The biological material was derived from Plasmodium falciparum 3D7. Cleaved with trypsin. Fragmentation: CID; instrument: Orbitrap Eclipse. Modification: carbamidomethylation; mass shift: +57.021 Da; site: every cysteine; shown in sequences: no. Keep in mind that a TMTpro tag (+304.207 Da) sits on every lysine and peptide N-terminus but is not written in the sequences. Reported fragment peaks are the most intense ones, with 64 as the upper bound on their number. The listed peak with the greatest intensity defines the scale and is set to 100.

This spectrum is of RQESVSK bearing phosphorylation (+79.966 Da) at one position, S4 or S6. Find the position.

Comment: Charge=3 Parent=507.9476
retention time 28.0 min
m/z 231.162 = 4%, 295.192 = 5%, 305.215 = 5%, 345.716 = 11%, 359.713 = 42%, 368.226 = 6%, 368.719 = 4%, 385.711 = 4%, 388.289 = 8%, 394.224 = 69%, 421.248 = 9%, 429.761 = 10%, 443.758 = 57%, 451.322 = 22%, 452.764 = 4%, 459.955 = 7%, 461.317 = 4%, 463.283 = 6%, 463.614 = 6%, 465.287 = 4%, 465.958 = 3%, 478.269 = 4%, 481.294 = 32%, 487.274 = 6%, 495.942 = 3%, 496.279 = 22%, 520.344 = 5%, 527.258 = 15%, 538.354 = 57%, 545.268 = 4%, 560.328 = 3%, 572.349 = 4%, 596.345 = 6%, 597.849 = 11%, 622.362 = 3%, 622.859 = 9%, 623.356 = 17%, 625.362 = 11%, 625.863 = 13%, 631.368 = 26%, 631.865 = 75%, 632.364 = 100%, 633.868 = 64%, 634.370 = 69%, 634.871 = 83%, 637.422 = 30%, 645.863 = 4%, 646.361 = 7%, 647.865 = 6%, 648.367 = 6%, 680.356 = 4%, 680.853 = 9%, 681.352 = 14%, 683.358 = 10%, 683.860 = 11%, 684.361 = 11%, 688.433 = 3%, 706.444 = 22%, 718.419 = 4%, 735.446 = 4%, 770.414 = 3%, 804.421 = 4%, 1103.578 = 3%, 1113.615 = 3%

There is a fit between y2 at 538.354 and y3 at 637.422 and S4, and none between y2 at 538.354 and y3 at 637.422 and S6. With the modification at S4, the peptide reads RQES[Phospho]VSK.

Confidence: 99%
Fragment annotation: 394.224 = b4-H3PO4++ | 443.758 = b5-H3PO4++ | 538.354 = y2 | 359.713 = b3++ | 637.422 = y3 | 706.444 = y4-H3PO4 | 451.322 = y1 | 527.258 = b6-H2O++ | 487.274 = b6-H3PO4++ | 520.344 = y2-H2O | 305.215 = intact tag | 295.192 = b2++ | 718.419 = b3 | 572.349 = b2-NH3 | 461.317 = b1 | 804.421 = y4 | 231.162 = b1++